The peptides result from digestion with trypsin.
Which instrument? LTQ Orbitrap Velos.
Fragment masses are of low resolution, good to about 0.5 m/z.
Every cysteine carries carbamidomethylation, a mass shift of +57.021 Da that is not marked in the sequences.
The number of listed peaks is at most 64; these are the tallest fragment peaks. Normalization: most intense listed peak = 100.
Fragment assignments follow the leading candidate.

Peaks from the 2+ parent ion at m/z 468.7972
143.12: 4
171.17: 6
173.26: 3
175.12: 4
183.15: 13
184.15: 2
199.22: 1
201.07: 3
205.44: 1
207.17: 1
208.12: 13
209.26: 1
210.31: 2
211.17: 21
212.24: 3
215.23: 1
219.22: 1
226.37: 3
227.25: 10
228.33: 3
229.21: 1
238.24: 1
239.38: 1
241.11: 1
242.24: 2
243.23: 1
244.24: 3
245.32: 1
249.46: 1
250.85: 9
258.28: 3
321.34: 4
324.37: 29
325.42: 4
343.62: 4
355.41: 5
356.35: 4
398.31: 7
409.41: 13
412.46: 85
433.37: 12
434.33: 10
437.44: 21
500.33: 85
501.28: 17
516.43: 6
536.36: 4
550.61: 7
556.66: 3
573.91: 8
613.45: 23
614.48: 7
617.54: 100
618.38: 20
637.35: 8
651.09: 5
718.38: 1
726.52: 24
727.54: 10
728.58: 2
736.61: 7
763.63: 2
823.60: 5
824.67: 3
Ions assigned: 175.12 y1+; 183.15 a2+; 211.17 b2+; 250.85 y4++; 324.37 b3+; 409.41 a4+; 412.46 y7++; 437.44 b4+; 500.33 y4+; 501.28 y4+ isotope; 516.43 b5-H2O+; 613.45 y5+; 614.48 y5+ isotope; 726.52 y6+; 727.54 y6+ isotope; 823.60 y7+; 824.67 y7+ isotope
Candidate peptides:
* LPLLPLDR (98%)
Mods: none | Elemental formula: C44H77N11O11 | Calculated monoisotopic mass: 935.5804 Da | Precursor mass error: -0.6 ppm | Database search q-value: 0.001